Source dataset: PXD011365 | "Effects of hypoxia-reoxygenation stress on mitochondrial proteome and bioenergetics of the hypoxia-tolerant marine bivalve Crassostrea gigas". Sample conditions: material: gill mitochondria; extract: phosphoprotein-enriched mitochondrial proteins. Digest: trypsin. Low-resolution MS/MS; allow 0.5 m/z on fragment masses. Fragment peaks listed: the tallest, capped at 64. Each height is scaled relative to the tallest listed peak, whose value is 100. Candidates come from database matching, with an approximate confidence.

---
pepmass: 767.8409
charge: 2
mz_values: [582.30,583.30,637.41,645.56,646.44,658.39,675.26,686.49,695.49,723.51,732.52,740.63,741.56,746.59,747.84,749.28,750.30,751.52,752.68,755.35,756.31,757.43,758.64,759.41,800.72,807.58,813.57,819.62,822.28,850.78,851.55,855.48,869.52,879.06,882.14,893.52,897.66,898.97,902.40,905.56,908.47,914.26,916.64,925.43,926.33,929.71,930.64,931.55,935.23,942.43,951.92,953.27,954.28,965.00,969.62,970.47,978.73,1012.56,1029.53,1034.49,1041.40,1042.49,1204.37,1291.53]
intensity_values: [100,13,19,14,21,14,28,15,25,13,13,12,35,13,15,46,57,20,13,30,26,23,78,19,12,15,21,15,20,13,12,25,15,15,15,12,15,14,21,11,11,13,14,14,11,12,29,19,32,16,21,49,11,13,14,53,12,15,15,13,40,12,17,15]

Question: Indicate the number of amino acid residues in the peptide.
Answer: 12 residues long.

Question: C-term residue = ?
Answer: Arginine (R).

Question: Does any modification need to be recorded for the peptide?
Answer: Yes, it carries carbamidomethylation on C7.

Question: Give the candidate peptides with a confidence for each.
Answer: GWSYADC[Carbamidomethyl]LPYFR, probability 99%

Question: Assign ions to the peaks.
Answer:
- 582.30: y4
- 583.30: y4 isotope
- 646.44: y10++
- 695.49: y5
- 758.64: precursor-H2O++
- 822.28: b7-H2O
- 855.48: y6
- 953.27: b8
- 954.28: b8 isotope
- 970.47: y7
- 1041.40: y8
- 1042.49: y8 isotope
- 1204.37: y9
- 1291.53: y10

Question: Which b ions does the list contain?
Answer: b8.